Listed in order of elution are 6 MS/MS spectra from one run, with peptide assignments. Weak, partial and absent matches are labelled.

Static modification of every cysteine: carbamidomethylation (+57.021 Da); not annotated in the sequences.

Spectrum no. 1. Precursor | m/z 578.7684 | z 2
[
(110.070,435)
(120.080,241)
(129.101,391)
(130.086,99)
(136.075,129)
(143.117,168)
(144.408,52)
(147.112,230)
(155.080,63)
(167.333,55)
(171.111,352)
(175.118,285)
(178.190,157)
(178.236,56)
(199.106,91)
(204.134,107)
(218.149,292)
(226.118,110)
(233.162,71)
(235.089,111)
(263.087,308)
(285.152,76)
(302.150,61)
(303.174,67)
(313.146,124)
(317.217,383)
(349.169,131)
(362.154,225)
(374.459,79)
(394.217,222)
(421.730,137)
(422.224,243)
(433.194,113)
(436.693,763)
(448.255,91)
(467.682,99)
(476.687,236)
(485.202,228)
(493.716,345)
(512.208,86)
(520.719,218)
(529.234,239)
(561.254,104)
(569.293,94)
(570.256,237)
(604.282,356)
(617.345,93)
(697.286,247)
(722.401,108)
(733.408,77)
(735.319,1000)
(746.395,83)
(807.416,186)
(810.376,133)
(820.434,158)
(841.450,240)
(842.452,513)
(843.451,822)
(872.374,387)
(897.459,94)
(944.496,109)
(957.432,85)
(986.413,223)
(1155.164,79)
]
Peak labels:
175.118 y1
303.174 y2
604.282 y5
735.319 y6
872.374 y7
436.693 y7 2+
986.413 y8
493.716 y8 2+
529.234 y9 2+
171.111 b2
285.152 b3
485.202 y8-NH3 2+
520.719 y9-NH3 2+
143.117 a2
570.256 prec-NH3 2+
110.070 immonium H
120.080 immonium F
Peptide call: VANHMD(-18.01)GFQR (0.85)
Modifications: dehydration on D6 | Elemental formula: C49H73N17O14S | Taxon: Homo sapiens

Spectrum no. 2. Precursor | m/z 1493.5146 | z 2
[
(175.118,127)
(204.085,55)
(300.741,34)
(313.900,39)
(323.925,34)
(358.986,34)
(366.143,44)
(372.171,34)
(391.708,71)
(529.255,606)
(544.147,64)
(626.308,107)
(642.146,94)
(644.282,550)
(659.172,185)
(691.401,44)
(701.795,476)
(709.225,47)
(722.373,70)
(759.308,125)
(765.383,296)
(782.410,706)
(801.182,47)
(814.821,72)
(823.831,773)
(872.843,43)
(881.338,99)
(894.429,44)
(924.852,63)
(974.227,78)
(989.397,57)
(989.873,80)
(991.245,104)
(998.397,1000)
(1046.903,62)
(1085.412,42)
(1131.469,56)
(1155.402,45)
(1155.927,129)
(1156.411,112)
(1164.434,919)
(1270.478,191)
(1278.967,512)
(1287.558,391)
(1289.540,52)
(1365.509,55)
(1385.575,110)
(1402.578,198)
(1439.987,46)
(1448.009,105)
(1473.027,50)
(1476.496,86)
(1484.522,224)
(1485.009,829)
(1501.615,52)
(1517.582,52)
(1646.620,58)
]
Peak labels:
175.118 y1
529.255 y4
782.410 y6
1287.558 y10
1402.578 y11
759.308 y12 2+
823.831 y13 2+
881.338 y14 2+
924.852 y15 2+
998.397 y16 2+
1164.434 y19 2+
1278.967 y21 2+
544.147 b5
659.172 b6
991.245 b9
765.383 y6-NH3
894.429 y7-NH3
1385.575 y11-NH3
814.821 y13-H2O 2+
872.843 y14-NH3 2+
989.397 y16-H2O 2+
989.873 y16-NH3 2+
1046.903 y17-H2O 2+
1155.927 y19-NH3 2+
642.146 b6-NH3
801.182 b7-H2O
974.227 b9-NH3
1484.522 prec-H2O 2+
1485.009 prec-NH3 2+
Peptide call: CN(-17.03)GDNDCGDFSDEDDCESEPRPPCR (0.70)

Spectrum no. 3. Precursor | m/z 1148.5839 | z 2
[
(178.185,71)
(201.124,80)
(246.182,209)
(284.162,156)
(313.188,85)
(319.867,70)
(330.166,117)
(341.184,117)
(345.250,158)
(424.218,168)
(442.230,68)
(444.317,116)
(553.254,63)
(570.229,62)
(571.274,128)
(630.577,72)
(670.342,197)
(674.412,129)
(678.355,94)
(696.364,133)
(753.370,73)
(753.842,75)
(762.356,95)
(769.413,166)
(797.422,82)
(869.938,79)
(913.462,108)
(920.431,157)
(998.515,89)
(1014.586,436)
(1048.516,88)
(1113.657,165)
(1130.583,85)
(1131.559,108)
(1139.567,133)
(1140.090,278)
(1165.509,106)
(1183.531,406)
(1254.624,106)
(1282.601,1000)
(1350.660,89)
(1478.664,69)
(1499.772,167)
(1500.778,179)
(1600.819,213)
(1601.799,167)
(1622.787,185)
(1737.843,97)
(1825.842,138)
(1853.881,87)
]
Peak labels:
246.182 y2
345.250 y3
444.317 y4
674.412 y6
1014.586 y10
1113.657 y11
1499.772 y15
1600.819 y16
1737.843 y17
1048.516 y21 2+
201.124 b2
696.364 b7
797.422 b8
1183.531 b12
1282.601 b13
762.356 b16 2+
1622.787 b17
284.162 b3-H2O
678.355 b7-H2O
1165.509 b12-H2O
1139.567 prec-H2O 2+
1140.090 prec-NH3 2+
330.166 internal VTE
341.184 internal VPSG
442.230 internal PSGVT
571.274 internal PSGVTE
1500.778 y15 isotope
Peptide call: VTTVASHTSD(-18.01)SDVPSGVTEVVVK (0.30) / VTTVASHTSDSD(-18.01)VPSGVTEVVVK (0.30) / VTTVASHTS(-18.01)DSDVPSGVTEVVVK (0.15) / VTTVASHTSDS(-18.01)DVPSGVTEVVVK (0.15)
The site of the modification is ambiguous.
Taxon: Homo sapiens

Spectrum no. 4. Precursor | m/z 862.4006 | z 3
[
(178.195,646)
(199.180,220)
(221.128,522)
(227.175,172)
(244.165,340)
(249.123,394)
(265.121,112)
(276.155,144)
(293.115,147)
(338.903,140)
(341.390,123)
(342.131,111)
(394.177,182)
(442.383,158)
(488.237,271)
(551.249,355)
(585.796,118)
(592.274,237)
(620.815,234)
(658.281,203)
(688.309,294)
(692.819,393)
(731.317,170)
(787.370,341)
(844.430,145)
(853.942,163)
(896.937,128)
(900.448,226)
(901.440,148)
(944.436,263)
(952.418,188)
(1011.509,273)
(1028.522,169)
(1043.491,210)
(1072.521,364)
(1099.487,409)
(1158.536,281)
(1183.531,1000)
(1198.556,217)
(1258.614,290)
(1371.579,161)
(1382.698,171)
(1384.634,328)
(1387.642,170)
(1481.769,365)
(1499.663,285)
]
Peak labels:
551.249 y5
688.309 y6
787.370 y7
1028.522 y9
1258.614 y11
952.418 b10
1099.487 b11
1198.556 b12
Peptide call: GIDSEGHAANFVETEQIVHYN(-17.03)GSK (0.35)

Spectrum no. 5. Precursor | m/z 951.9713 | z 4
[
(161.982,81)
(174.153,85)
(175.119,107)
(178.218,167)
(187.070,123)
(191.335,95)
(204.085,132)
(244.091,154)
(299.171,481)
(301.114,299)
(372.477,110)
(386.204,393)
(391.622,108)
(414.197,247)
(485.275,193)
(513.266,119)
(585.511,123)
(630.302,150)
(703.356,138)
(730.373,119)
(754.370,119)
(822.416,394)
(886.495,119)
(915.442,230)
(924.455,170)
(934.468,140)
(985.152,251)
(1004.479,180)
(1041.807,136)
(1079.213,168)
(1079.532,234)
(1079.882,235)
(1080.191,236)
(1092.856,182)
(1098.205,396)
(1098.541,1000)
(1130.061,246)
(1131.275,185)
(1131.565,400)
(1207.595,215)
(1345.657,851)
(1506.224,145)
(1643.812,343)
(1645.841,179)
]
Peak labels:
175.119 y1
630.302 y6
915.442 y9
1345.657 y13
1643.812 y16
822.416 y16 2+
924.455 y18 2+
1130.061 y22 2+
985.152 y29 3+
1079.213 y32 3+
1098.205 y33 3+
187.070 b2
244.091 b3
301.114 b4
414.197 b5
513.266 b6
386.204 a5
299.171 internal GLQ
1098.541 y33 3+ isotope
Peptide call: GEGGIVGPQGP(+15.99)P(+15.99)GPKGEP(+15.99)GLQGFP(+15.99)GKP(+15.99)GFLGEVGPPGM(+15.99)R (0.15) / GEGGIVGP(+15.99)QGPP(+15.99)GPKGEP(+15.99)GLQGFP(+15.99)GKP(+15.99)GFLGEVGPPGM(+15.99)R (0.15)
The site of the modification is ambiguous.

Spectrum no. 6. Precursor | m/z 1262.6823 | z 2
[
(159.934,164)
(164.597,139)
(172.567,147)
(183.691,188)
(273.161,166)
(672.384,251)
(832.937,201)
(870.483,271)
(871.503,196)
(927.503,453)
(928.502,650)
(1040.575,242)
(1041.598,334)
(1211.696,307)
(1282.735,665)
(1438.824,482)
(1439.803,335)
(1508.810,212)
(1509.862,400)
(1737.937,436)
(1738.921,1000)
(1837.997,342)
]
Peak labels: no ion series assigned
Peptide call: unassigned

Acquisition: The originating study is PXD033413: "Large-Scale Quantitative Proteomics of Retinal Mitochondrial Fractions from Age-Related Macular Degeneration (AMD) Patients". The sample derives from Homo sapiens. Conditions of this sample: material: retinal pigment epithelium, organelle-enriched fraction; clinical group: no AMD (Minnesota Grading System stage 1). Peptides were produced with trypsin as the protease. The mass spectrometer was Orbitrap Fusion Lumos.